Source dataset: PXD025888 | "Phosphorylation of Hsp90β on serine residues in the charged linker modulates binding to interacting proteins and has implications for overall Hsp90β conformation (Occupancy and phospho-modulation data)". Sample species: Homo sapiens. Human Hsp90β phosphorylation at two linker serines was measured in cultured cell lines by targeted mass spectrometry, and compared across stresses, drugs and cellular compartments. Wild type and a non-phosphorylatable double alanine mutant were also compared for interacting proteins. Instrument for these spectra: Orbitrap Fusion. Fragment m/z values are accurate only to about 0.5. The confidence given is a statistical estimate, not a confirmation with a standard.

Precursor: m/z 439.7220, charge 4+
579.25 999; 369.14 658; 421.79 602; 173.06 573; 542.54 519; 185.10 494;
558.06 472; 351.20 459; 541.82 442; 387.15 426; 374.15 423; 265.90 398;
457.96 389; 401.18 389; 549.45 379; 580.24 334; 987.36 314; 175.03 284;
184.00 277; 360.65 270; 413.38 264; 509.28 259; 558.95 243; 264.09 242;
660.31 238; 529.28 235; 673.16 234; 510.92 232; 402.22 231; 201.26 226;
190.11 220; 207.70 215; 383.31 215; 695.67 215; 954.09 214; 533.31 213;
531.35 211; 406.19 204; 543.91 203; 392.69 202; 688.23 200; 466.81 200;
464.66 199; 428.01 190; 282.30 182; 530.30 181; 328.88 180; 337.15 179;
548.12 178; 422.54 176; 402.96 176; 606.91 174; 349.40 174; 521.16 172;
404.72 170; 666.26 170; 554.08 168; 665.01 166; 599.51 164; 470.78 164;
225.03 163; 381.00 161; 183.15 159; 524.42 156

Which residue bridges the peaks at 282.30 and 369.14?
The peaks are 86.84 apart, matching serine (S) with residue mass 87.03.

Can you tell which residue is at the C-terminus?
Arginine (R)

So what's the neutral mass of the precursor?
The value is 1754.859 Da, the product of (m/z − 1.00728) and 4.

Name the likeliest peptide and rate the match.
PASHSHAHQHSPISPR[Label:13C(6)15N(4)]
Confidence in the match: secure

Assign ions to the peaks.
mz,ion
185.10,y1
282.30,y2
369.14,y3
579.25,y5
666.26,y6
688.23,b7
413.38,b8^2
264.09,y2-H2O
580.24,y5 isotope

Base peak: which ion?
It is y5 at m/z 579.25: the last 5 residues (PISPR), charge 1+.

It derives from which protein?
Nuclear receptor corepressor 2 (NCOR2, Q9Y618), residues 1848 to 1863.